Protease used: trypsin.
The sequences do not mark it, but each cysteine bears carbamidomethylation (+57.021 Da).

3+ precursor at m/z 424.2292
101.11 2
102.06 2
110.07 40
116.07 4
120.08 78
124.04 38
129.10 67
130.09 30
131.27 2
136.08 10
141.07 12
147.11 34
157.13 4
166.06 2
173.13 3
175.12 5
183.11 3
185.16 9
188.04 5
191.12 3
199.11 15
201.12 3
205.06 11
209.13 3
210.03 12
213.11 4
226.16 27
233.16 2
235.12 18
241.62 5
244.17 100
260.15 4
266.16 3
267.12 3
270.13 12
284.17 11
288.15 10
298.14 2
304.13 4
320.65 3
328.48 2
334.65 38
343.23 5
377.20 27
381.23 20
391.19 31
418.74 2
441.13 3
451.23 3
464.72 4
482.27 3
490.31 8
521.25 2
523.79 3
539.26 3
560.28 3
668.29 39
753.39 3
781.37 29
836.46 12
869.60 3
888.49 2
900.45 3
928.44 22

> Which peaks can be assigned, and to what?
101.11 [Imm-K]; 102.06 [Imm-E]; 110.07 [Imm-H]; 120.08 [Imm-F]; 129.10 [y1-H2O]; 130.09 [y1-NH3]; 147.11 [y1]; 213.11 [b3^2+]; 226.16 [y2-H2O]; 241.62 [b4^2+]; 244.17 [y2]; 260.15 [a2]; 270.13 [b5^2+]; 288.15 [b2]; 334.65 [b6^2+]; 343.23 [y3]; 391.19 [b7^2+]; 464.72 [b8^2+]; 490.31 [y4]; 539.26 [b5]; 668.29 [b6]; 753.39 [a7]; 781.37 [b7]; 900.45 [a8]; 928.44 [b8]

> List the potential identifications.
RMHGGEIFVPK
Conf.: 99%

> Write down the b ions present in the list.
b2, b3, b4, b5, b6, b7 and b8.

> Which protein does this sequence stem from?
UDP-N-acetylglucosamine 4,6-dehydratase (inverting) (pseB, O25511, Helicobacter pylori), residues 223 to 233.

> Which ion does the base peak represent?
The peak at m/z 244.17 belongs to y2, i.e. the last 2 residues (PK), charge 1+.